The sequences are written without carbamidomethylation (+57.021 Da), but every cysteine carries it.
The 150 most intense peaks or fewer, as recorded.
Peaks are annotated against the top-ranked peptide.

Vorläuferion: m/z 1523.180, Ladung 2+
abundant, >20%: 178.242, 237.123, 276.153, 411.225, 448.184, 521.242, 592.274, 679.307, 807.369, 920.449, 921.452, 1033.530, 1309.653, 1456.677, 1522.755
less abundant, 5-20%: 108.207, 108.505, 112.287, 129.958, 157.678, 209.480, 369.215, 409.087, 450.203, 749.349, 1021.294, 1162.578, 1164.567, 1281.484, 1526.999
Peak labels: 276.15 = y2 +EK; 521.24 = y4 +NM; 592.27 = y5 +A; 679.31 = y6 +S; 807.37 = y7 +Q; 920.45 = y8 +L; 1033.53 = y9 +I; 1162.58 = y10 +E; 1309.65 = y11 +F; 1456.68 = y12 +M[Oxidation]; 450.20 = b4; 237.12 = a2; 448.18 = internal QGFD; 921.45 = y8 M+1
Proposed peptide: TYQGFDPNSSESYIM[Oxidation]FEILQSANMEK (0.90)
PTMs: oxidation on M15 | Formula: C133H197N31O47S2 | Calculated monoisotopic mass: 3044.3420 Da | Intensity explained: 53% | Bond coverage: 11 of 25 | Precursor neutral mass: 3044.345 Da | Residues whose order the peaks leave open: T1-G4, F5-I14, N23-M24, E25-K26

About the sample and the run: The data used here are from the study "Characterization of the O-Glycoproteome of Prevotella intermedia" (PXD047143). The sample is from Prevotella intermedia ATCC 25611 = DSM 20706. Cells lysed and fractionated; SDS-PAGE into 12 gel segments, in-gel trypsin digestion; Dionex UHPLC with Orbitrap Fusion Lumos, FAIMS, HCD/CID/ETD/EThcD. Experimental condition: strain: ATCC 25611. Digestion of the proteins employed trypsin. Instrument: Orbitrap Fusion Lumos, HCD.